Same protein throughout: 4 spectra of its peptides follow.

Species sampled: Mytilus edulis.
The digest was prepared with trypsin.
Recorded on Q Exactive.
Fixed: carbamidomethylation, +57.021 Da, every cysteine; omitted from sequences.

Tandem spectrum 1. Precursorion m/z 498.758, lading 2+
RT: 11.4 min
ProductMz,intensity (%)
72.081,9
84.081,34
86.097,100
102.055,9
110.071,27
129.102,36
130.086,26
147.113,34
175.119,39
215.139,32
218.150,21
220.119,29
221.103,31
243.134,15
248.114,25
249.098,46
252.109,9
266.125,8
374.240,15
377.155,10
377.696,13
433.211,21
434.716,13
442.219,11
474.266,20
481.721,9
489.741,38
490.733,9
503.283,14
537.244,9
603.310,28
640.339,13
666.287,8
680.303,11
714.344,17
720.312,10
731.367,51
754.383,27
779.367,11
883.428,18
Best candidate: IENHEGVAK, very strong
Fragment matches: L/I immonium (86.097) | y1-18 (129.102) | K-17 immonium (84.081) | y1 (147.113) | a2 (215.139) | y7 (754.383) | H immonium (110.071) | y1-17 (130.086) | y2 (218.150) | y8-18^2+ (433.211) | y8 (883.428) | y4 (374.240) | b2 (243.134) | y5 (503.283) | y7^2+ (377.696) | y6 (640.339) | b7 (779.367) | y8^2+ (442.219) | b6 (680.303) | V immonium (72.081) | int(NH) (252.109) | E immonium (102.055)

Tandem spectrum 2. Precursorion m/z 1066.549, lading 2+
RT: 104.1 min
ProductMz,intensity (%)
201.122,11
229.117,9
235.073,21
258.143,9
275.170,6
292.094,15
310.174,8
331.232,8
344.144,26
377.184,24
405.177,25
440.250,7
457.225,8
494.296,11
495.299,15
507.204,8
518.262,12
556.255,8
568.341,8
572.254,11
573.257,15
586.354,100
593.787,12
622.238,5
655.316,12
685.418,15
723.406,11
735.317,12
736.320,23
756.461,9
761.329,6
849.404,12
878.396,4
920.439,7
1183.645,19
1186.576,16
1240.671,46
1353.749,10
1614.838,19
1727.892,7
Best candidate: M(ox)SGIICTIGPACVAVPTLQK, very strong
Fragment matches: y5 (586.354) | y12 (1240.671) | b4 (405.177) | a4 (377.184) | b2 (235.073) | y15 (1614.838) | y11 (1183.645) | b3 (292.094) | y6 (685.418) | b5 (518.262) | y13 (1353.749) | y7 (756.461) | y2-17 (258.143) | y5-18 (568.341) | y16 (1727.892) | int(PTLQ) (440.250) | y2 (275.170) | b7-18 (761.329)

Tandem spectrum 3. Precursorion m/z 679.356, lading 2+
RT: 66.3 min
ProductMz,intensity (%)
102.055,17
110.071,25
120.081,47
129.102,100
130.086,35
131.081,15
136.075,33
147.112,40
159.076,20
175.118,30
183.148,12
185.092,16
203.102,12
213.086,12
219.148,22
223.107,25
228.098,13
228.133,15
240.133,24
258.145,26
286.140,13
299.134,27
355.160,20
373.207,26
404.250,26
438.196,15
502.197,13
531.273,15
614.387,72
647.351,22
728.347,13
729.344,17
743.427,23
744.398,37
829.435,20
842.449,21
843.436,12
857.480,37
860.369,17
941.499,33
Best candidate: (pyro)-QKDM(ox)LEPITGVK, very strong
Fragment matches: y1-18 (129.102) | y6 (614.387) | y1 (147.112) | y1-17 (130.086) | int(TGV) (258.145) | y4 (404.250) | b2-17 (223.107) | b2 (240.133) | y7 (743.427) | precursor-64^2+ (647.351) | b3 (355.160) | E immonium (102.055) | b4-64 (438.196) | b4 (502.197)

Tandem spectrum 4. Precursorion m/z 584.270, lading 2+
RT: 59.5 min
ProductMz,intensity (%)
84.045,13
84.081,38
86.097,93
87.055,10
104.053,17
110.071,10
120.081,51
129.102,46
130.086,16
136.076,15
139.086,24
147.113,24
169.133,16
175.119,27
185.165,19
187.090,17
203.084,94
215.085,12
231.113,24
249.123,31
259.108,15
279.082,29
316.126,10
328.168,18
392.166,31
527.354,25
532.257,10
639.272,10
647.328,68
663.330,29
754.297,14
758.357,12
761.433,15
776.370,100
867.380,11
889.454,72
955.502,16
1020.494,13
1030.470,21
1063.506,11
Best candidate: M(ox)MIEGMNVAR, strong
Fragment matches: y7 (776.370) | L/I immonium (86.097) | y8 (889.454) | y6 (647.328) | b3 (392.166) | b2 (279.082) | y1 (175.119) | b3-64 (328.168) | M immonium (104.053) | y9 (1020.494) | E-18 immonium (84.045) | y7-18 (758.357) | b2-64 (215.085) | N immonium (87.055)

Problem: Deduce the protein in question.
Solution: Pyruvate kinase (MEDL_53070, A0A8S3U4G4).

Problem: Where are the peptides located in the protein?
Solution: MSGIICTIGPACVAVPTLQK (170-189), MMIEGMNVAR (190-199), IENHEGVAK (393-401), QKDMLEPITGVK (606-617).

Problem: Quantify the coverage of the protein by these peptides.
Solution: Out of 651 residues, 51; that is 8%.